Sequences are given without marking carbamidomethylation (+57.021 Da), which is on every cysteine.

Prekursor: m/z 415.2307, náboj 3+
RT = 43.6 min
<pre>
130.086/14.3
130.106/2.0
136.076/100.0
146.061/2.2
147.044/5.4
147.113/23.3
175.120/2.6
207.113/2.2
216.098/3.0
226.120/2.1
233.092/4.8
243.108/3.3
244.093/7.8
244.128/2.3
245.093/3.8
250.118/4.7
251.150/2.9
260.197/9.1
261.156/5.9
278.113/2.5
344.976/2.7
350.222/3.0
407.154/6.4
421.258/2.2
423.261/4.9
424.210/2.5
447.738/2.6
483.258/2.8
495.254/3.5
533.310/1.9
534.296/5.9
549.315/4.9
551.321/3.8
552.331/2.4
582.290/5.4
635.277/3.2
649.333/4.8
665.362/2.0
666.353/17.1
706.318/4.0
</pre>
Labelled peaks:
- 147.11: y1 +K
- 261.16: y2 +N
- 495.25: y4 +AY
- 582.29: y5 +S
- 447.74: y8^2 +AQI
- 350.22: b3 +VLH
- 421.26: b4 +A
- 549.32: b5 +Q
- 130.09: y1-17
- 244.13: y2-17
- 250.12: internal YN-28
- 251.15: internal LH
- 278.11: internal YN
- 136.08: immonium Y
Sequence: VLHAQISAYNK
ID confidence: 99%
Error: -1.4 ppm
Backbone bonds with an ion: 7 of 10
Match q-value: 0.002
Residues the ladder does not order: V1-H3, A8-Y9

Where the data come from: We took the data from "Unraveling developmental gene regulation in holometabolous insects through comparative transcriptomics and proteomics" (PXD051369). The sample was sourced from Bombyx mori. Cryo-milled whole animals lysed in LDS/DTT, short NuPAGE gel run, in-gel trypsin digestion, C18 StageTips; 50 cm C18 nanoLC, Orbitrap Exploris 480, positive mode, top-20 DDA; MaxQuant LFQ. Sample details: material: whole animal; time: egg, freshly laid (white); stage: egg. The proteins underwent trypsin digestion. Mass spectrometer Orbitrap Exploris 480, fragmentation HCD.